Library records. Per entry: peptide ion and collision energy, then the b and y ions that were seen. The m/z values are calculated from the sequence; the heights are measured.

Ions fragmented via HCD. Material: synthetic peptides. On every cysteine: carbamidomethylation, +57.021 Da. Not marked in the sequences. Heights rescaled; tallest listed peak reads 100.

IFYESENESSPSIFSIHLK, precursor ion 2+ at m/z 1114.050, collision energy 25
261.1598,25 "b2"
397.2558,50 "y3"
597.3719,38 "y5"
744.4403,38 "y6"
983.9733,75 "y17²⁺"
984.4547,50 "b17²⁺"
1012.4258,38 "b8"
1041.6091,100 "y9"
1128.6411,50 "y10"
1215.6732,62 "y11"
1344.7158,12 "y12"
1458.7587,38 "y13"

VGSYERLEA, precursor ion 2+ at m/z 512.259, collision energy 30
157.0972,29 "b2"
244.1292,11 "b3"
390.6980,3 "y6²⁺"
403.2138,3 "b7²⁺"
434.2140,3 "y7²⁺"
467.7351,4 "b8²⁺"
488.2827,10 "y4"
617.3253,30 "y5"
692.3362,5 "b6"
780.3887,29 "y6"
805.4203,6 "b7"
867.4207,51 "y7"
924.4421,100 "y8"

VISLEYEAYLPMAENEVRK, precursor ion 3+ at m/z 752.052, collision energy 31
213.1598,23 "b2"
300.1918,11 "b3"
303.2139,1 "y2"
402.2823,2 "y3"
537.2740,18 "y9²⁺"
542.3184,1 "b5"
593.8161,5 "y10²⁺"
645.3679,5 "y5"
710.8663,5 "y12²⁺"
774.4105,7 "y6"
775.3876,4 "y13²⁺"
845.4476,8 "y7"
856.9193,10 "y14²⁺"
905.4615,4 "b8"
921.4406,6 "y15²⁺"
976.4880,4 "y8"
977.9826,1 "y16²⁺"
1021.4986,11 "y17²⁺"
1073.5408,100 "y9"
1186.6249,19 "y10"
1349.6882,10 "y11"
1420.7253,7 "y12"
1549.7679,1 "y13"

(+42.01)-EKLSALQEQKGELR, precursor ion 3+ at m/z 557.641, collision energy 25
175.1190,19 "y1"
288.2030,21 "y2"
300.1554,10 "b2"
365.7140,7 "y6²⁺"
413.2395,18 "b3"
430.2352,6 "y7²⁺"
474.2671,18 "y4"
494.2645,7 "y8²⁺"
500.2715,4 "b4"
550.8066,13 "y9²⁺"
571.3086,5 "b5"
586.3251,16 "y10²⁺"
602.3621,7 "y5"
629.8411,99 "y11²⁺"
684.3926,7 "b6"
686.3832,100 "y12²⁺"
692.3594,15 "b12²⁺"
730.4206,9 "y6"
750.4307,20 "y13²⁺"
859.4632,7 "y7"